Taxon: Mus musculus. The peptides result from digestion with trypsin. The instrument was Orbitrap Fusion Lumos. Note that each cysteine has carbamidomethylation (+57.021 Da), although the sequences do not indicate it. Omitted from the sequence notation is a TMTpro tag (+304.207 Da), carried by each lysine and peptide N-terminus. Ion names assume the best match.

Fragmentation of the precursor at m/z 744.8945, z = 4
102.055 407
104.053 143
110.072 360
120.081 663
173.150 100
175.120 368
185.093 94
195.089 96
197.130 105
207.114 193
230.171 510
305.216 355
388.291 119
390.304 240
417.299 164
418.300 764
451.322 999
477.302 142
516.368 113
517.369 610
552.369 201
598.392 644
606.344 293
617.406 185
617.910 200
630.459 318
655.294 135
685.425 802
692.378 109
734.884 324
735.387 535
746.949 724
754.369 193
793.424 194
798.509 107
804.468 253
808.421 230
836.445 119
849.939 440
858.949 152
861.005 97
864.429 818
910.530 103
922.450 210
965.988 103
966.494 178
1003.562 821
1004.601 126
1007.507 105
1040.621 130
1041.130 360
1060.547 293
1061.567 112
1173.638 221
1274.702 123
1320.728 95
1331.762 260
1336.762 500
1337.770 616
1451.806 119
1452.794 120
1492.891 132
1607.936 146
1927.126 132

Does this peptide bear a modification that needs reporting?
Modifications to report: none.

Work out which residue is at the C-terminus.
Lysine [K].

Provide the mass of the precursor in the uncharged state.
With 1.00728 as the proton mass, (m/z − 1.00728) × 4 = 2975.549 Da.

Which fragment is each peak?
451.322 y1, 598.392 y2, 685.425 y3, 798.509 y4, 477.302 b2, 606.344 b3, 735.387 b4, 864.429 b5, 1060.547 b7, 1173.638 b8, 734.884 b11^2, 808.421 b12^2, 858.949 b13^2, 910.530 y5-17, 849.939 b13-18^2, 965.988 b15-18^2, 195.089 int. HG, 197.130 int. PV, 102.055 imm. E, 104.053 imm. M, 110.072 imm. H, 120.081 imm. F, 305.216 cleaved tag, 966.494 b15-18^2 iso1

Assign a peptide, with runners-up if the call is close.
TAEEEPVITHGFTMTTEISFK
Chance of being right: 0.99

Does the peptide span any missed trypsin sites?
Missed cleavages: none.

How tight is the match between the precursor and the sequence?
Calculated m/z 744.8935 implies an error of +1.4 ppm.